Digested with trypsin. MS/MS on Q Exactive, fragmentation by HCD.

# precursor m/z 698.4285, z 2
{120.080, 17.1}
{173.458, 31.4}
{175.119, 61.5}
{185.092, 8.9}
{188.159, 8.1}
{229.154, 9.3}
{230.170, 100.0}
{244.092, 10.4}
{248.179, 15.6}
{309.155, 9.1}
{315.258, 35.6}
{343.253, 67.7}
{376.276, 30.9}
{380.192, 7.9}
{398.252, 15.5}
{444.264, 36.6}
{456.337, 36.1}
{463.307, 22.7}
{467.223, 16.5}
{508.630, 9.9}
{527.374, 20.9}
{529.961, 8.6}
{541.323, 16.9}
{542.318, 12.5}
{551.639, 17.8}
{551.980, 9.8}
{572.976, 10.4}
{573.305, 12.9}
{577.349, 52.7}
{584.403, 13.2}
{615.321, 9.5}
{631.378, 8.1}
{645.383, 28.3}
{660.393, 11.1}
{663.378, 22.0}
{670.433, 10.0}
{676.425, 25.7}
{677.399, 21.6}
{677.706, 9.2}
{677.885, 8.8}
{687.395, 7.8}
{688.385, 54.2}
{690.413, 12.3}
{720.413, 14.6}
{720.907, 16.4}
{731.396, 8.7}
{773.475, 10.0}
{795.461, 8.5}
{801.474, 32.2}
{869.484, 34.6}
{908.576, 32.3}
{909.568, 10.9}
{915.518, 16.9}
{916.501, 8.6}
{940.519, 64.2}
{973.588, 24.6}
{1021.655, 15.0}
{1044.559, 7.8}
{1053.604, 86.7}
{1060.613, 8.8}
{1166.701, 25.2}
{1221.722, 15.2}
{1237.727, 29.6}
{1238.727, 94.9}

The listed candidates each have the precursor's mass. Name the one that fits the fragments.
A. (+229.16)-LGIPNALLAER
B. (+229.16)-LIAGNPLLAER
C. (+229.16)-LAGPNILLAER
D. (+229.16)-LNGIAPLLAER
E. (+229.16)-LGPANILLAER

(+229.16)-LIAGNPLLAER, choice B. Matched b and y ions stand at 6 for A, 9 for B, 6 for C, 6 for D and 6 for E.

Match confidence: 0.99
Identified fragments:
175.119 y1
230.170 tag ion
315.258 a1
343.253 b1
456.337 b2
527.374 b3
869.484 y8
908.576 b7
940.519 y9
1021.655 b8
1053.604 y10